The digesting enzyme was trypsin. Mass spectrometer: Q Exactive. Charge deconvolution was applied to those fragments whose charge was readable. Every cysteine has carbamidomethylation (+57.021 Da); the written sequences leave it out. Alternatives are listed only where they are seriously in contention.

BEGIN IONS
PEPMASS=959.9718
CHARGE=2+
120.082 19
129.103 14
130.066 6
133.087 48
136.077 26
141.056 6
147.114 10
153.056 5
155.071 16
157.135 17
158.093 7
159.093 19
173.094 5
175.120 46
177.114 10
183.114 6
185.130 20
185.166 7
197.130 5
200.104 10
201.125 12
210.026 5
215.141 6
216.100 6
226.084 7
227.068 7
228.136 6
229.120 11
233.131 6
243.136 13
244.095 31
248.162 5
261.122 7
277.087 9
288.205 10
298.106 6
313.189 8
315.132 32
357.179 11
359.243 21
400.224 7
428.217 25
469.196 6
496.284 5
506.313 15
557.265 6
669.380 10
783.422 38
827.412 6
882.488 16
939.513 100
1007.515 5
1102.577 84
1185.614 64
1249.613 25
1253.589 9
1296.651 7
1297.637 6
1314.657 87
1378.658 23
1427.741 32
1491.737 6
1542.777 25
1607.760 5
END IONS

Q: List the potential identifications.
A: IAQDLEM[Oxidation]YGVNYFAIR
Confidence: 0.99

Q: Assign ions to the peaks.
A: 120.082 -> imm. F, 136.077 -> imm. Y, 157.135 -> a2, 158.093 -> y1-NH3, 175.120 -> y1, 185.130 -> b2, 200.104 -> int AQ, 201.125 -> int DL-CO, 215.141 -> int LE-CO, 216.100 -> int QD-CO, 229.120 -> int DL, 243.136 -> int LE, 244.095 -> int QD, 277.087 -> int EM[Oxidation], 288.205 -> y2, 313.189 -> b3, 315.132 -> int AQD, 357.179 -> int QDL, 359.243 -> y3, 400.224 -> a4, 428.217 -> b4, 506.313 -> y4, 669.380 -> y5, 783.422 -> y6, 882.488 -> y7, 939.513 -> y8, 1102.577 -> y9, 1185.614 -> y10-CH4SO, 1249.613 -> y10, 1314.657 -> y11-CH4SO, 1378.658 -> y11, 1427.741 -> y12-CH4SO, 1491.737 -> y12, 1542.777 -> y13-CH4SO

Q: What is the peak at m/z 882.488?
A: At m/z 882.488 the ion is y7, which denotes the last 7 residues (VNYFAIR), charge 1+.

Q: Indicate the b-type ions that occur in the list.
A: b2, b3 and b4.